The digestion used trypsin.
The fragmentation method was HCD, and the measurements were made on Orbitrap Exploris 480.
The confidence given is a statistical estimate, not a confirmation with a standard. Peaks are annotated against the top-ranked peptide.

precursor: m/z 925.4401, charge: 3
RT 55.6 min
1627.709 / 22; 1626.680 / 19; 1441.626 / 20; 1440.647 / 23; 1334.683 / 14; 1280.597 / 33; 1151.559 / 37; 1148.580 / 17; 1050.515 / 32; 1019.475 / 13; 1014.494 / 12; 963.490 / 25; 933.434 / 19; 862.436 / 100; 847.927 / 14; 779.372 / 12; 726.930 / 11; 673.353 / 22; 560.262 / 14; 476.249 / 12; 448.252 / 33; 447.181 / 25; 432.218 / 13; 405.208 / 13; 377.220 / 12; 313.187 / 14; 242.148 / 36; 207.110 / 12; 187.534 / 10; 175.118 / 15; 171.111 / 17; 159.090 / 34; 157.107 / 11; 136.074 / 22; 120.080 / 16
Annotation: {"862.436": "y7", "1151.559": "y10", "242.148": "b3", "159.090": "W immonium", "1280.597": "y11", "448.252": "a5", "1050.515": "y9", "447.181": "internal PYAD", "963.490": "y8", "1440.647": "y12", "136.074": "Y immonium", "673.353": "internal PYADLI", "1626.680": "y13", "171.111": "b2", "1148.580": "b11", "175.118": "y1", "1334.683": "b12", "405.208": "b4", "476.249": "b5", "157.107": "y1-H2O"}
Best match: GLAYAPYADLIWC(+57.02)ETSTPNLEYAR
P(correct): 99%
PTMs: carbamidomethylation on C13 | Elemental formula: C126H184N30O39S | Precursor error: -2.6 ppm | Matched intensity: 72% | Backbone bonds with an ion: 12 of 23 | Measured neutral mass: 2773.298 Da